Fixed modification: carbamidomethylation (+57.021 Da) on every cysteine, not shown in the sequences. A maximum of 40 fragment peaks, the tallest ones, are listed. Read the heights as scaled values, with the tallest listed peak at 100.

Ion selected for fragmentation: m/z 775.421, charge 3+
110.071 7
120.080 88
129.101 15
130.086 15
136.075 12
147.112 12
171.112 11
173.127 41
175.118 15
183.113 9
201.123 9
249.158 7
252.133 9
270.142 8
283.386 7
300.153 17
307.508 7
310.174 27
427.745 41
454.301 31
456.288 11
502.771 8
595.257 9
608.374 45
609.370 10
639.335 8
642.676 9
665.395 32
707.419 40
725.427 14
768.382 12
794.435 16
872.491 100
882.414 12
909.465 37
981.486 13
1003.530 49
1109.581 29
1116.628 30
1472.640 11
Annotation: 872.491: b8, 120.080: immonium F, 1003.530: b9, 608.374: y6, 173.127: int. SL-CO, 427.745: b8-H2O(2+), 707.419: b7-H2O, 909.465: y9, 665.395: y7, 454.301: y4, 1116.628: b10, 1109.581: y11, 794.435: y8, 129.101: y1-H2O, 130.086: y1-NH3, 725.427: b7, 147.112: y1, 456.288: b4, 201.123: int. SL, 252.133: int. PGP, 183.113: int. SL-H2O, 502.771: y10-H2O(2+), 270.142: int. PAT
Sequence: KLN(+0.98)VPATFMLVSLDEGPGPPIK (near certain)
Modifications: deamidation on N3
Cleavages seen: 12 of 21
From protein: Ubiquitin carboxyl-terminal hydrolase 9Y (USP9Y, O00507)
Taxon: Homo sapiens
Measured neutral mass: 2323.241 Da
Residues whose order the peaks leave open: K1-V4, P5-T7, S12-L13, P17-G18, P19-I21

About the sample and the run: The biological material was derived from Homo sapiens. Ion dissociation was performed by HCD.